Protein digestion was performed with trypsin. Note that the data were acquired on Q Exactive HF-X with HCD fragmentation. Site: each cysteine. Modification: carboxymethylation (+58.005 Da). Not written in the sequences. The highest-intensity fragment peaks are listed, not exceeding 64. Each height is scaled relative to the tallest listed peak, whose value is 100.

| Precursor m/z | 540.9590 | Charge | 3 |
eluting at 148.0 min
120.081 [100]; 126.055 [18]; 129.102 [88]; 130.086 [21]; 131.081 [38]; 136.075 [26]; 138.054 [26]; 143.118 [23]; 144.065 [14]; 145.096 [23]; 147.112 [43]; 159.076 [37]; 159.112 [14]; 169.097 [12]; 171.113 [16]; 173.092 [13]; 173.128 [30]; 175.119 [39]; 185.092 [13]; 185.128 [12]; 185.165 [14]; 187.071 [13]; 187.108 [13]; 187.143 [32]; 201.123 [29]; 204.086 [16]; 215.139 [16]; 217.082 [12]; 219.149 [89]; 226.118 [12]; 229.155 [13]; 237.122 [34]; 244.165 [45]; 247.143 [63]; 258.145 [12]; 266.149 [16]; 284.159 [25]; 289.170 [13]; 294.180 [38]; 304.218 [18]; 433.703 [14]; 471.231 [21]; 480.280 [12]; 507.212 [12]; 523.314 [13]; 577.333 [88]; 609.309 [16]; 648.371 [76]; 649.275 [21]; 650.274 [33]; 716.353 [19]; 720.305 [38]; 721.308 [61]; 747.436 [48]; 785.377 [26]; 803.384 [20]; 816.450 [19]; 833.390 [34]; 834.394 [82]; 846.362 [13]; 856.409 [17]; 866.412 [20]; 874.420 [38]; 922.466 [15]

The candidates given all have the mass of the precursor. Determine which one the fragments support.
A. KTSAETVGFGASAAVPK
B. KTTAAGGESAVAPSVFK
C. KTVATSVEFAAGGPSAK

Option B: KTTAAGGESAVAPSVFK.

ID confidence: 0.99
Matched peaks:
120.081  immonium F
577.333  y5
129.102  y1-H2O
648.371  y6
747.436  y7
147.112  y1
874.420  b10
294.180  y2
785.377  b9-H2O
284.159  internal PSV
130.086  y1-NH3
803.384  b9
716.353  b8
856.409  b10-H2O
266.149  internal PSV-H2O
289.170  y5^2
258.145  internal SAV
480.280  y4